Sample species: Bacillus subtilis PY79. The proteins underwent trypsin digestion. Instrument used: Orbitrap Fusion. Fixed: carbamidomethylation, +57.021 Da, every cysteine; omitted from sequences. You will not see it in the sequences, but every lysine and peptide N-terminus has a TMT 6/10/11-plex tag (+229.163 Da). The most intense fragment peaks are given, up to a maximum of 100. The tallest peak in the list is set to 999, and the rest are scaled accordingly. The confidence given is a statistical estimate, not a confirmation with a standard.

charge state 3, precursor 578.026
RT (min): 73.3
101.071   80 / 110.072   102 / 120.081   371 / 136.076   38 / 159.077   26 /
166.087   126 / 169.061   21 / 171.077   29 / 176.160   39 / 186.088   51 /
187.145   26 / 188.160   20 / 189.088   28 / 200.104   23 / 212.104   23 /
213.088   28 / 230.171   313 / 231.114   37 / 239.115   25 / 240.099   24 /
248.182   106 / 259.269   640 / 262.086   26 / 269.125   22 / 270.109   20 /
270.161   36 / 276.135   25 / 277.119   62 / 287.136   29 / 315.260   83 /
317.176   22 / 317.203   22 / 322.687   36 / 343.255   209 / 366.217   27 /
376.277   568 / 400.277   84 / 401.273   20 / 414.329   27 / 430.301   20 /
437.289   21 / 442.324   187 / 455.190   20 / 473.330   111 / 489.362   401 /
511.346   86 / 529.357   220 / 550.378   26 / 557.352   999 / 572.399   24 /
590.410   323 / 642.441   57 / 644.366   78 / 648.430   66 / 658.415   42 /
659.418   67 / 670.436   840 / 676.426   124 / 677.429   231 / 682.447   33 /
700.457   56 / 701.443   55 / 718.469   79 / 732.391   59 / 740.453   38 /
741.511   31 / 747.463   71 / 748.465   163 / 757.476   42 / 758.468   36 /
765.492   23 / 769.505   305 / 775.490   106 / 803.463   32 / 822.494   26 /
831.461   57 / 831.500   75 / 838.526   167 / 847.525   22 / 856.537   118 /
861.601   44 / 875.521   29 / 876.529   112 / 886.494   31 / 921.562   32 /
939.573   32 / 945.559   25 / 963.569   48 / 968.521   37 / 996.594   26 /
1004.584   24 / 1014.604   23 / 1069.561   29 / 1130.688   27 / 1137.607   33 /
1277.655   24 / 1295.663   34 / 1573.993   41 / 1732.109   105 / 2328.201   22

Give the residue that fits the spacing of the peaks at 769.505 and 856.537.
The observed gap, 87.032, agrees with the residue mass of serine (S), 87.032.

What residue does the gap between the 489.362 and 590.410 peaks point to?
A difference of 101.048 is observed; it matches threonine (T), residue mass 101.048.

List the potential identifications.
IVDIVSTGQTLK
Match confidence: 0.99
Could also be: n/a

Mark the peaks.
101.07	immonium Q
159.08	TG internal
171.08	ST-H2O internal
186.09	GQ internal
189.09	ST internal
230.17	cleaved tag
269.13	TGQ-H2O internal
287.14	TGQ internal
315.26	a_1
343.26	b_1
376.28	y_1
414.33	a_2
442.32	b_2
489.36	y_2
529.36	a_3
557.35	b_3
572.40	y_3-H2O
590.41	y_3
642.44	a_4
670.44	b_4
700.46	y_4-H2O
701.44	y_4-NH3
718.47	y_4
741.51	a_5
757.48	y_5-H2O
758.47	y_5-NH3
769.51	b_5
775.49	y_5
838.53	b_6-H2O
856.54	b_6
939.57	b_7-H2O
945.56	y_7-H2O
963.57	y_7
996.59	b_8-H2O
1014.60	b_8